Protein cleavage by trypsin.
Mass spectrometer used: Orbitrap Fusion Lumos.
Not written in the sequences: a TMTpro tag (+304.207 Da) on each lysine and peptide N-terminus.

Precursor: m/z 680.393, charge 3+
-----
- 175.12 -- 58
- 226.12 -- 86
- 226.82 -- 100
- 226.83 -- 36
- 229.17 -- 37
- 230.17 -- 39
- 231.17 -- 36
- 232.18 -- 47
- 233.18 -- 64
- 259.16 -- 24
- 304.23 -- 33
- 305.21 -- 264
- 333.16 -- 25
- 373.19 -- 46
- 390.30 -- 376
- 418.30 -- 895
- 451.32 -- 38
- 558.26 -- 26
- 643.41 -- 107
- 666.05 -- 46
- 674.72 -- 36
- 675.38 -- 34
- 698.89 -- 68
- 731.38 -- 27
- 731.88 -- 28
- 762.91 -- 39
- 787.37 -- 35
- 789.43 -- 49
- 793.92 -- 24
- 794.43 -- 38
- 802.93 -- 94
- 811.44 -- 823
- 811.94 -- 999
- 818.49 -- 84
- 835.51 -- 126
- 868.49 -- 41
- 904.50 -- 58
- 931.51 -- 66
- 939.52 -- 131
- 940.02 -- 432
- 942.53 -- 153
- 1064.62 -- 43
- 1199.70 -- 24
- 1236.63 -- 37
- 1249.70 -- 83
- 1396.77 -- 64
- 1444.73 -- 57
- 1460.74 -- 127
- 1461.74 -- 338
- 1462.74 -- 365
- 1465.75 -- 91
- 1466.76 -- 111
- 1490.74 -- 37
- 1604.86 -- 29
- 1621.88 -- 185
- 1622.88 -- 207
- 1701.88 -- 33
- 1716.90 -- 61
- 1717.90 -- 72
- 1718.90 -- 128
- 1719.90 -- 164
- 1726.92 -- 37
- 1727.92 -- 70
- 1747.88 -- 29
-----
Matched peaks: 175.12 [y1 +R], 835.51 [y4 +PMK], 1064.62 [y6 +QT], 1249.70 [y8 +GQ], 1396.77 [y9 +F], 698.89 [y9++], 762.91 [y10++ +Q], 1621.88 [y11 +P], 811.44 [y11++], 418.30 [b1 +I], 643.41 [b3 +PQ], 818.49 [y4-NH3], 1604.86 [y11-NH3], 802.93 [y11-NH3++], 390.30 [a1], 674.72 [p-NH3+++], 333.16 [internal-QFG], 373.19 [internal-PQF], 558.26 [internal-PQFGQ], 305.21 [tag ion], 811.94 [y11++ iso1], 1622.88 [y11 iso1]
Peptide: IPQFGQQTPMKR
Confidence in the match: 99%
Explained intensity: 57%
Bonds covered: 7 of 11
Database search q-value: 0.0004
Order not shown by the fragments: G5-Q6, Q7-T8, P9-K11